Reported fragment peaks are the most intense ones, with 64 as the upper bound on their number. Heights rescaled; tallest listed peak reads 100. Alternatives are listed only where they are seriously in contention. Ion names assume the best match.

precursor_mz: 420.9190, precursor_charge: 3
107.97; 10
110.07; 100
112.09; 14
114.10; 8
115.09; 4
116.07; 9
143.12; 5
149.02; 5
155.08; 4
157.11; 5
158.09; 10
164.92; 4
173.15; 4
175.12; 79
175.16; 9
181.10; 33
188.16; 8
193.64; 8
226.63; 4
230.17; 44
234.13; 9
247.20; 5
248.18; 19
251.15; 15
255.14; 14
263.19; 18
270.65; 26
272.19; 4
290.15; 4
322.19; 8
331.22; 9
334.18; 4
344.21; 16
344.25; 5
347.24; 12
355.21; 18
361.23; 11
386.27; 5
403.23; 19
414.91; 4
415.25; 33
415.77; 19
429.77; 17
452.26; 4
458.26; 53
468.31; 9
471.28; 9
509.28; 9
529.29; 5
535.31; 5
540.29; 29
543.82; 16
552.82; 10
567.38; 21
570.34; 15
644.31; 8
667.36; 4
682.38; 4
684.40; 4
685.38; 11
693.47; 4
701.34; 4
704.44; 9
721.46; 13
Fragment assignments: y1 +R (175.12) | y2 +D (290.15) | y3 +L (403.23) | y4 +H (540.29) | y4^2+ (270.65) | b1 +(tmt)-R (386.27) | b1^2+ (193.64) | b4 +VVH (721.46) | b4^2+ (361.23) | b5^2+ +H (429.77) | b7^2+ +LD (543.82) | y1-18 (157.11) | y1-17 (158.09) | b2-17 (468.31) | b3-17 (567.38) | b4-17 (704.44) | b7-17^2+ (535.31) | a4 (693.47) | parent-18^3+ (414.91) | parent-17^3+ (415.25) | internal HL (251.15) | immonium H (110.07) | immonium R-17 (112.09) | intact tag (230.17)
Leading candidate: (tmt)-RVVHHLDR
Probability correct: 98%
PTMs: a TMT 6/10/11-plex tag on the N-terminus
Monoisotopic mass: 1259.7414 Da
Bonds covered: 5 of 7
Neutral mass: 1259.735 Da
Order not shown by the fragments: V2-H4

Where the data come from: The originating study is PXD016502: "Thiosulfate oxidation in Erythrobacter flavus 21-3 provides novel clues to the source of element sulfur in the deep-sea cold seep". Sample organism: Qipengyuania flava. Sample details: strain: 21-3; genome: CP032228; material: cells; genotype: wild type; medium: 2216E marine broth in artificial seawater. Proteins were cut into peptides with trypsin. Setup: Q Exactive Plus, HCD.